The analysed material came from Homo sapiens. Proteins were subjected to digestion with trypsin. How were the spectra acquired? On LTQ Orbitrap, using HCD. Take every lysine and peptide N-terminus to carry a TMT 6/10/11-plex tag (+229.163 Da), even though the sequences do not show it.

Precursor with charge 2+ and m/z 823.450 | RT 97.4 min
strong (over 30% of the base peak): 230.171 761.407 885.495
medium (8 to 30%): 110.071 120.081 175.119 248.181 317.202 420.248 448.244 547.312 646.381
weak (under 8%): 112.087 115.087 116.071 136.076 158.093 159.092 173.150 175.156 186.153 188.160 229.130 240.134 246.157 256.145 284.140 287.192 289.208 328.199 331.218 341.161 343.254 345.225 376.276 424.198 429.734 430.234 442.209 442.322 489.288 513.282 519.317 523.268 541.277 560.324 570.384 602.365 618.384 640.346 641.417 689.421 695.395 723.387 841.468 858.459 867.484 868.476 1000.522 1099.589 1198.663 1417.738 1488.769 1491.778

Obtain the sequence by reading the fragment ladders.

Neutral mass 1644.885 Da (precursor m/z 823.450, 2+).

Starting from water plus a proton (19.018), the y series reads from the C-terminus:
y1 175.119: +156.101 = R
y2 246.157: +71.038 = A
y3 345.225: +99.068 = V
y ion 602.365: +257.140 = a gap that fits R + T (order open)
y ion 885.495: +283.130 = a gap that fits P + W (order open)
y ion 1000.522: +115.027 = D
y ion 1099.589: +99.067 = V
y ion 1198.663: +99.074 = V
What is left from the last y ion to MH+: 447.23 = a gap that fits A + M(+15.99), or M + S, after taking off the terminal +229.16 (order open)

b ions read from the N-terminal end; the starting point is a proton (1.007):
b1 317.202: +316.195 = S with the terminal +229.16
b2 448.244: +131.042 = M
b3 547.312: +99.068 = V
b4 646.381: +99.069 = V
b5 761.407: +115.026 = D
b6 858.459: +97.052 = P

Joining the ladders at b 858.459 and y 602.365: 186.08 = W

That gives SMVVDPW{257.140}VAR; these steps do not settle the rest.

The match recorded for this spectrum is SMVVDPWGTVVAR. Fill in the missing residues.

257.140 Da is GTV, whose residues add up to 257.138.
Whole peptide: calculated 1644.886 Da, measured 1644.885.

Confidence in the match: very strong
Fragment annotation: Imm-R-NH3 = 112.087, y1-NH3 = 158.093, Imm-W = 159.092, y1 = 175.119, y2-NH3 = 229.130, tag ion = 230.171, y2 = 246.157, internal PW-CO = 256.145, internal PW = 284.140, a1 = 289.208, b1 = 317.202, y3-NH3 = 328.199, internal PWG = 341.161, y3 = 345.225, a2 = 420.248, b2-H2O = 430.234, internal PWGT = 442.209, b2 = 448.244, a3 = 519.317, internal PWGTV = 541.277, b3 = 547.312, y6 = 602.365, a4 = 618.384, internal PWGTVV = 640.346, b4 = 646.381, b5 = 761.407, b6 = 858.459, y8-H2O = 867.484, y8-NH3 = 868.476, y8 = 885.495, y9 = 1000.522, y10 = 1099.589, y11 = 1198.663